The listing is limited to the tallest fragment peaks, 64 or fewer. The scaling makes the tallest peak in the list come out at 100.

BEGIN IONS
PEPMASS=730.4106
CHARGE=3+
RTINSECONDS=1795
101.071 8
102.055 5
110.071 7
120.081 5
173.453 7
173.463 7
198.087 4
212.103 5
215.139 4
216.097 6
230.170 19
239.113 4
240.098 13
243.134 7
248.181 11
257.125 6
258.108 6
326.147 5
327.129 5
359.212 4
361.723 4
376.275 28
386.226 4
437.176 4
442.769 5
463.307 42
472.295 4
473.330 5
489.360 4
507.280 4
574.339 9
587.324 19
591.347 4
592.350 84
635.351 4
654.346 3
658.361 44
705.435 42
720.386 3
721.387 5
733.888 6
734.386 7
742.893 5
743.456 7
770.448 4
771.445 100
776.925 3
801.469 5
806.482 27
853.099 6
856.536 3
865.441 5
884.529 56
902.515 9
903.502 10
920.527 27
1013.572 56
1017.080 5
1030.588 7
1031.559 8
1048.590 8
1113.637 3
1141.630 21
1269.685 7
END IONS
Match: (tmt)-ELDALLEQQNTIESK(tmt) - confident, 99%
Modifications: a TMT 6/10/11-plex tag on the N-terminus and a TMT 6/10/11-plex tag on K15
Chemical formula: C89[13C]8H163N21[15N]2O33
Monoisotopic mass: 2188.1993 Da
Precursor mass error: +4.9 ppm
Protein: Conserved oligomeric Golgi complex subunit 4 (COG4, Q9H9E3)
Protein's organism: Homo sapiens
Residues the ladder does not order: none
Annotation: 101.071 is imm(Q), 102.055 is imm(E), 198.087 is int(NT-H2O), 215.139 is int(TI), 216.097 is int(NT), 230.170 is whole tag, 240.098 is int(EQ-H2O), 243.134 is int(LE), 257.125 is int(QQ), 258.108 is int(EQ), 359.212 is b1, 376.275 is y1, 463.307 is y2, 472.295 is b2, 574.339 is y3-H2O, 587.324 is b3, 592.350 is y3, 658.361 is b4, 705.435 is y4, 771.445 is b5, 806.482 is y5, 856.536 is a6, 884.529 is b6, 902.515 is y6-H2O, 903.502 is y6-NH3, 920.527 is y6, 1013.572 is b7, 1031.559 is y7-NH3, 1048.590 is y7, 1113.637 is a8, 1141.630 is b8, 1269.685 is b9

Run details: The sample originates from Homo sapiens. Recorded for this sample: material: sperm from semen; clinical group: normal. Enzyme used for proteolysis: trypsin. MS/MS on Orbitrap Fusion, fragmentation by HCD.